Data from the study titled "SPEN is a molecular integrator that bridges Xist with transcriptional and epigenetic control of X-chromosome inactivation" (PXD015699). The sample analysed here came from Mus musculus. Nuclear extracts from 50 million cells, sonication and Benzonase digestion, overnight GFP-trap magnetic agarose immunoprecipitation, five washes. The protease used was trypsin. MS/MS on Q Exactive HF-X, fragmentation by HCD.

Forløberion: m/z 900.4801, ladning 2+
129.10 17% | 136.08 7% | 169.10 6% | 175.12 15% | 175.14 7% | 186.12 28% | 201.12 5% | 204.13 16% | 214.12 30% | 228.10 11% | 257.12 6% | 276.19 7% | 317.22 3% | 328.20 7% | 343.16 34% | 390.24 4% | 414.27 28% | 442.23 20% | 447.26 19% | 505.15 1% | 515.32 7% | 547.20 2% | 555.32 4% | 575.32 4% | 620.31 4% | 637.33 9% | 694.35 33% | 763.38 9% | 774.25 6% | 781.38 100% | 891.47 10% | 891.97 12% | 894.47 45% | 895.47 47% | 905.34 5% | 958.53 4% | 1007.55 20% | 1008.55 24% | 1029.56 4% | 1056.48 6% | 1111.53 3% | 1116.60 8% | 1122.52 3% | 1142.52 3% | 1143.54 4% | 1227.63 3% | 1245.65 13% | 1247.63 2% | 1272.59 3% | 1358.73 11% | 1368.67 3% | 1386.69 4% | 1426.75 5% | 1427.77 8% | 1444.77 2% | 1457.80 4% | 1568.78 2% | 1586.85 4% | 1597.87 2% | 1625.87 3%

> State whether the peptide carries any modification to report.
The answer is no.

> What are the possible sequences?
NVEVIESAKEWTPLGK (confident, 99%)

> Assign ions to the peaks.
b3 343.16, b2 214.12, y4 414.27, a2 186.12, b4 442.23, y1-H2O 129.10, y2 204.13, y11 1245.65, prec-NH3 2+ 891.97, y12 1358.73, prec-H2O 2+ 891.47, y10 1116.60, y5 515.32, y14 1586.85, y13 1457.80, y8 958.53, b12 1386.69, b5 555.32, y9 1029.56, y3 317.22, b12-H2O 1368.67, y11-H2O 1227.63